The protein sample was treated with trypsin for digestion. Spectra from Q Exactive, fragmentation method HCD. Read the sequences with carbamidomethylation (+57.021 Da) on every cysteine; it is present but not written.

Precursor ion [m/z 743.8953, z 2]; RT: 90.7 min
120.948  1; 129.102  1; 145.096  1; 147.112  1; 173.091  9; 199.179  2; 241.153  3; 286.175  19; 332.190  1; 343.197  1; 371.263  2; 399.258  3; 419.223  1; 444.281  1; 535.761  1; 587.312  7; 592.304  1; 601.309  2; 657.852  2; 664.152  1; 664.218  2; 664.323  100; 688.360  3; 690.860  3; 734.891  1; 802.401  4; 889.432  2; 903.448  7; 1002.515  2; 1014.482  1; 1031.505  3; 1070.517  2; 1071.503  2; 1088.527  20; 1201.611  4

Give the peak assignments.
| m/z | ion |
|---|---|
| 129.102 | y1-H2O |
| 145.096 | a2 |
| 147.112 | y1 |
| 173.091 | b2 |
| 286.175 | b3 |
| 332.190 | y4 |
| 371.263 | a4 |
| 399.258 | b4 |
| 419.223 | y5 |
| 535.761 | y12-H2O++ |
| 587.312 | y7 |
| 592.304 | y13-H2O++ |
| 601.309 | y13++ |
| 657.852 | y14++ |
| 688.360 | y8 |
| 734.891 | prec-H2O++ |
| 802.401 | y9 |
| 903.448 | y10 |
| 1014.482 | y11-NH3 |
| 1031.505 | y11 |
| 1070.517 | y12-H2O |
| 1071.503 | y12-NH3 |
| 1088.527 | y12 |
| 1201.611 | y13 |

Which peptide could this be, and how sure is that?
  TALIGQTNTPASGGAK	99%

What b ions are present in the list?
b2, b3 and b4.

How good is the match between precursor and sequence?
The expected m/z is 743.8966, making the error -1.8 ppm.

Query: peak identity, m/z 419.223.
What appears at m/z 419.223 is y5, namely the last 5 residues (SGGAK), charge 1+.